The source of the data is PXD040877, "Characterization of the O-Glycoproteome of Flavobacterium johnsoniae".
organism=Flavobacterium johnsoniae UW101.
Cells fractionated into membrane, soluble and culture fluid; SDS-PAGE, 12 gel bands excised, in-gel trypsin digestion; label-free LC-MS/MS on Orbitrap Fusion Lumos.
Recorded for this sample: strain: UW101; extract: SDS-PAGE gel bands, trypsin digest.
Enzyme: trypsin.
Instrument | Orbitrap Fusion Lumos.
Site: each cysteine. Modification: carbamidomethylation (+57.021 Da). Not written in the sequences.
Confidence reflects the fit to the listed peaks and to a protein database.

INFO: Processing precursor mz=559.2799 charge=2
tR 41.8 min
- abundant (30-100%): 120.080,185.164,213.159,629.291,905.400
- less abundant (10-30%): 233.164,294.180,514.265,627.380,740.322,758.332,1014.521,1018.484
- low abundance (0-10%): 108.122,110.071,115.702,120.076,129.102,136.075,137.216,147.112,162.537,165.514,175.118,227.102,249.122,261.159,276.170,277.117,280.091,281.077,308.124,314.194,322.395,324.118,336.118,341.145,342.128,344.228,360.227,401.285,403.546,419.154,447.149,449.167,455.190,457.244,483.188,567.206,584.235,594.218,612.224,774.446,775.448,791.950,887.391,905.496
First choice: VLFEN(deam)GYFK (prob. 0.99)
Elemental formula: C55H76N10O15
Theoretical neutral mass: 1116.5492 Da
Taxon: Flavobacterium johnsoniae
Assignments: 185.164 a2 | 905.400 y7 | 629.291 y5 | 120.080 immonium F | 213.159 b2 | 758.332 y6 | 514.265 y4 | 294.180 y2 | 1018.484 y8 | 740.322 y6-H2O | 233.164 int. LF-CO | 147.112 y1 | 277.117 int. FE | 457.244 y3 | 249.122 y4-NH3²⁺ | 336.118 int. N(deam)GY | 887.391 y7-H2O | 129.102 y1-H2O | 136.075 immonium Y | 261.159 int. LF | 276.170 y2-H2O | 449.167 int. FEN(deam)G | 483.188 int. N(deam)GYF | 360.227 b3